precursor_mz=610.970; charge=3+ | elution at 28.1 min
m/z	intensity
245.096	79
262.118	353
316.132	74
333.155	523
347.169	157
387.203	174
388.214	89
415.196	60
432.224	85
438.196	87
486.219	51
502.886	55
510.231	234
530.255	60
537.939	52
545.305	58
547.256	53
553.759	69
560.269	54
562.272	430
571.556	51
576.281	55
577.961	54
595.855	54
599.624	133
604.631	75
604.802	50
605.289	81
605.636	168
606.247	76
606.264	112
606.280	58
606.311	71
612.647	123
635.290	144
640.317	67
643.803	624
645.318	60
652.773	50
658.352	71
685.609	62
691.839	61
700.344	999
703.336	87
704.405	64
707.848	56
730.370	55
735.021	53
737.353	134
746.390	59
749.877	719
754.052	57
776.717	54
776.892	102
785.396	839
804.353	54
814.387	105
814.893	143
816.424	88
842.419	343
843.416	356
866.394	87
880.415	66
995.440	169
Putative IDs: {"FNAVIYKEENLYGDR": "firm"}
Calculated mass: 1829.8948 Da | Explained intensity: 67% | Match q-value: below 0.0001 | Measured neutral mass: 1829.888 Da | Residues the ladder does not order: G13-R15
Matched peaks: 347.169 y3 +GDR, 510.231 y4 +Y, 737.353 y6 +NL, 866.394 y7 +E, 995.440 y8 +E, 562.272 y9 2+ +K, 643.803 y10 2+ +Y, 700.344 y11 2+ +I, 749.877 y12 2+ +V, 785.396 y13 2+ +A, 842.419 y14 2+ +N, 262.118 b2 +FN, 333.155 b3 +A, 432.224 b4 +V, 545.305 b5 +I, 604.802 b10 2+, 606.280 y5-NH3, 553.759 y9-NH3 2+, 635.290 y10-NH3 2+, 691.839 y11-NH3 2+, 776.892 y13-NH3 2+, 245.096 b2-NH3, 316.132 b3-NH3, 415.196 b4-NH3, 605.289 precursor-NH3 3+, 486.219 int. EENL

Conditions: The sample was prepared from Flavobacterium sp. F52. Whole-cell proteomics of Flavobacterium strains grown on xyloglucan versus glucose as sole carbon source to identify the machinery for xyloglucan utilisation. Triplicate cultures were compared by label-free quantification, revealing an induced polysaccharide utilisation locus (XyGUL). Conditions of this sample: strain: DSM2064 (UW101); material: whole cells; medium: minimal A medium with xyloglucan. Cleavage enzyme: trypsin. MS used: Orbitrap Fusion.